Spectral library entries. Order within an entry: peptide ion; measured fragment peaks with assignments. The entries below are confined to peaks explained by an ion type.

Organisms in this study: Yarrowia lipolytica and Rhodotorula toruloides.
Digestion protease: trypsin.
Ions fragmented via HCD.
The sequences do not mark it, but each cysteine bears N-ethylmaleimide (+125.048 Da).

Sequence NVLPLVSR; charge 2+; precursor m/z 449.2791
175.118; 35 y1
183.149; 22 internal LP-CO
186.123; 586 a2
211.143; 27 internal LP
214.117; 374 b2
262.151; 20 y2
286.181; 153 y5++
310.175; 22 b3-NH3
327.202; 139 b3
342.722; 58 y6++
361.219; 32 y3
474.302; 37 y4
571.356; 999 y5
684.439; 535 y6
Confidence in the match: 99%